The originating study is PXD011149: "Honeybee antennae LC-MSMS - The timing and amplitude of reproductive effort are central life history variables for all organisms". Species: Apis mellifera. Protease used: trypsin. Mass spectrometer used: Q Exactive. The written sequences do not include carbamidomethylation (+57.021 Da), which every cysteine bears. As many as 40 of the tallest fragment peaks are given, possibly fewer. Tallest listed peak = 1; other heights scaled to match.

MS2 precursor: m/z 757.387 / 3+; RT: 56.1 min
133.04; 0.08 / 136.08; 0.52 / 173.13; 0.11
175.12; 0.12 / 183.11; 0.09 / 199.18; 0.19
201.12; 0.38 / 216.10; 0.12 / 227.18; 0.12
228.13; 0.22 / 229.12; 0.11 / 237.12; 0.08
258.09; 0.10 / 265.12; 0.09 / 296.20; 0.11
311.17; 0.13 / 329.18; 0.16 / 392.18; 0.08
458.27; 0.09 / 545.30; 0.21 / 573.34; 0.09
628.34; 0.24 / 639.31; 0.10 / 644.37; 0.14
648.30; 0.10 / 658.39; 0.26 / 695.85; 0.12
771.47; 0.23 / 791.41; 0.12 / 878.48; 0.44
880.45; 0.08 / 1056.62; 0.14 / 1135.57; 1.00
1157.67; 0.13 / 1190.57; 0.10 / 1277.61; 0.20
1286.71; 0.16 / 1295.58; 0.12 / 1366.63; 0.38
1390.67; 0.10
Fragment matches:
573.34,y5+
644.37,y6+ +A
878.48,y8+ +PH
1295.58,y11+ +CPC
648.30,y11++
1366.63,y12+ +A
228.13,b2+ +IN
329.18,b3+ +T
1135.57,b10+
311.17,b3-H2O+
173.13,internal LS-CO
183.11,internal LS-H2O
201.12,internal LS
216.10,internal NT
237.12,internal TY-CO
258.09,internal CP
265.12,internal TY
133.04,immonium C(cam)
136.08,immonium Y
Matches:
* INTYLSLVACPCPHAANQLK [0.90]
Protein: Apolipophorins (LOC408961, A0A7M7SQ18) | Protein positions: 535-554 | Organism: Apis mellifera | Stretches of unproven order: I1-N2, Y4-V8, P11-C12, P13-H14, A16-K20